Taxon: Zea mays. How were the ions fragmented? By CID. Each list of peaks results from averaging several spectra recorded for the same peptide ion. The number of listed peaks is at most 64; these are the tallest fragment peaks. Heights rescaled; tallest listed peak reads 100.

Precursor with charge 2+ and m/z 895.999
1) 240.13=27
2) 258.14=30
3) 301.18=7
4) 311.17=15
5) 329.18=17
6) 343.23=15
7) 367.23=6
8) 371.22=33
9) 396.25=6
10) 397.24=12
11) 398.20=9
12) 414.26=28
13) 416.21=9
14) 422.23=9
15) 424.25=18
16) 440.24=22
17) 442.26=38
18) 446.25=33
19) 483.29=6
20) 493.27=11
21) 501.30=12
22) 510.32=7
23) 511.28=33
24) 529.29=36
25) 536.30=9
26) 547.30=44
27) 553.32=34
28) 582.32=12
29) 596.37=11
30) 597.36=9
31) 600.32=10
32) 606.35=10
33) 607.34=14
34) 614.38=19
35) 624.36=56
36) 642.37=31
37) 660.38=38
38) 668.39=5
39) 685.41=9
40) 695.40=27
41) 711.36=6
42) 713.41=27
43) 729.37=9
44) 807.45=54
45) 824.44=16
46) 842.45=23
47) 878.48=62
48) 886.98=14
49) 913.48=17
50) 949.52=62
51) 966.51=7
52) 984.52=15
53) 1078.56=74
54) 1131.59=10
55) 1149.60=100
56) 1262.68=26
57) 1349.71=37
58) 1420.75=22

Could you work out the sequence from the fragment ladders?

The precursor, m/z 895.999 with charge state 2+, has neutral mass 1789.983 Da.

y series from the C-terminal end, starting value H2O + H+ (19.018):
y(n) 446.25: +427.23 = unidentified residues
y(n) 547.30: +101.05 = T
y(n) 660.38: +113.08 = L/I
y(n) 807.45: +147.07 = F
y(n) 878.48: +71.03 = A
y(n) 949.52: +71.04 = A
y(n) 1078.56: +129.04 = E
y(n) 1149.60: +71.04 = A
y(n) 1262.68: +113.08 = L/I
y(n) 1349.71: +87.03 = S
y(n) 1420.75: +71.04 = A
Subtract the last y ion from the whole peptide (MH+): 370.24 = unidentified residues

b series | from N-terminus | start H+ (1.007):
b(n) 258.14: +257.13 = a mass that would fit A + W, or E + K, or R + T
b(n) 371.22: +113.08 = L/I
b(n) 442.26: +71.04 = A
b(n) 529.29: +87.03 = S
b(n) 642.37: +113.08 = L/I
b(n) 713.41: +71.04 = A
b(n) 842.45: +129.04 = E
b(n) 913.48: +71.03 = A
b(n) 984.52: +71.04 = A
b(n) 1131.59: +147.07 = F

Partial sequence: (257.13 Da)LASLAEAAFLT(427.23 Da). Leu and Ile weigh the same, so both are written L.

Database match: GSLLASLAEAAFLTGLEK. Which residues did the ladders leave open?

GSL weighs 257.138, for the gap of 257.13.
GLEK weighs 427.243, for the gap of 427.23.
The peptide's calculated mass is 1789.983 Da.

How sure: 0.99
Annotated peaks: 240.13 b3-H2O, 258.14 b3, 343.23 a4, 371.22 b4, 414.26 a5, 424.25 b5-H2O, 442.26 b5, 446.25 y4, 501.30 a6, 511.28 b6-H2O, 529.29 b6, 547.30 y5, 614.38 a7, 624.36 b7-H2O, 642.37 b7, 660.38 y6, 685.41 a8, 695.40 b8-H2O, 713.41 b8, 807.45 y7, 824.44 b9-H2O, 842.45 b9, 878.48 y8, 886.98 precursor-H2O++, 913.48 b10, 949.52 y9, 966.51 b11-H2O, 984.52 b11, 1078.56 y10, 1131.59 b12, 1149.60 y11, 1262.68 y12, 1349.71 y13, 1420.75 y14